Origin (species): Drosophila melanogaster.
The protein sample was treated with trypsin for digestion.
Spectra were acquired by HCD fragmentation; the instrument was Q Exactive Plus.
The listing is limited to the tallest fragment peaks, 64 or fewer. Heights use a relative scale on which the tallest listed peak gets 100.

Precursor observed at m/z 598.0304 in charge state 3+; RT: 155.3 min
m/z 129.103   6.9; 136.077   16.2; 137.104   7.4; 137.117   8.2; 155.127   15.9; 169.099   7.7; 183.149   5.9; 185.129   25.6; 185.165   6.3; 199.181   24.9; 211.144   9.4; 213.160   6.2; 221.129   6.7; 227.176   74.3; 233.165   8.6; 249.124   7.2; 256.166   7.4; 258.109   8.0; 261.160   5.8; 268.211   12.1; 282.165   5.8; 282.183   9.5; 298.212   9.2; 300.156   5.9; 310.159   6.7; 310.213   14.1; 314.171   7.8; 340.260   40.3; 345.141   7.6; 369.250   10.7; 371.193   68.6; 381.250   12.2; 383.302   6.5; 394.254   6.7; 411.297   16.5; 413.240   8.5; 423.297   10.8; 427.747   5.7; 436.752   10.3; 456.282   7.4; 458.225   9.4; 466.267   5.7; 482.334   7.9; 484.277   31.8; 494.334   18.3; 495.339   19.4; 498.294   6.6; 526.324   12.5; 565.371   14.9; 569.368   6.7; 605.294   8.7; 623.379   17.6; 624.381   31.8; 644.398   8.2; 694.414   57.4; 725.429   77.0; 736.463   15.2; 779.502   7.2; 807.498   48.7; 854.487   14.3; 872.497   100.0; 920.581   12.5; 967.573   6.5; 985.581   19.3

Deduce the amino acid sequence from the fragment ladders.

The neutral mass is 1791.069 Da for the 3+ precursor at m/z 598.0304.

Stepping through the y ions from the C-terminus, beginning from water plus a proton (19.018):
y1 155.127: +136.109 = K(+8.01)
y2 268.211: +113.084 = L/I
y4 495.339: +227.128 = a mass that would fit A + R, or L/I + N, or Q + V
y5 624.381: +129.042 = E
y6 725.429: +101.048 = T
y7 872.497: +147.068 = F
y8 985.581: +113.084 = L/I
Mass difference, last y ion to MH+: 806.50 = an unassigned stretch

b ions read from the N-terminal end; the starting point is a proton (1.007):
b2 169.099: +168.092 = a mass that would fit A + P
b3 282.183: +113.084 = L/I
b4 381.250: +99.067 = V
b5 494.334: +113.084 = L/I
b6 565.371: +71.037 = A
b7 694.414: +129.043 = E
b8 807.498: +113.084 = L/I
b9 920.581: +113.083 = L/I

Putting the steps together: [gap 168.092]LVLAELLFTE[gap 227.128]LK(+8). This is not a full sequence. Any L could be I.

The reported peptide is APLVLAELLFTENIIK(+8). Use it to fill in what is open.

168.092 Da is AP, whose residues add up to 168.090.
227.128 Da is NI, whose residues add up to 227.127.
The peptide's calculated mass is 1791.064 Da.

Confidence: firm, 99%
Fragment ions: y1 = 155.127 | y2 = 268.211 | y4 = 495.339 | y5 = 624.381 | y6 = 725.429 | y7 = 872.497 | y7++ = 436.752 | y8 = 985.581 | b2 = 169.099 | b3 = 282.183 | b4 = 381.250 | b5 = 494.334 | b6 = 565.371 | b7 = 694.414 | b8 = 807.498 | b9 = 920.581 | y1-H2O = 137.117 | y7-H2O = 854.487 | y7-H2O++ = 427.747 | y8-H2O = 967.573 | a8 = 779.502 | int. PL-CO = 183.149 | int. LA = 185.129 | int. LV-CO = 185.165 | int. LL-CO = 199.181 | int. PL = 211.144 | int. LV = 213.160 | int. FT-CO = 221.129 | int. LL = 227.176 | int. LF-CO = 233.165 | int. FT = 249.124 | int. LF = 261.160 | int. PLV = 310.213 | int. LAE = 314.171 | int. TEN = 345.141 | int. VLAE = 413.240 | int. PLVL = 423.297 | int. TENI = 458.225 | int. PLVLAE = 623.379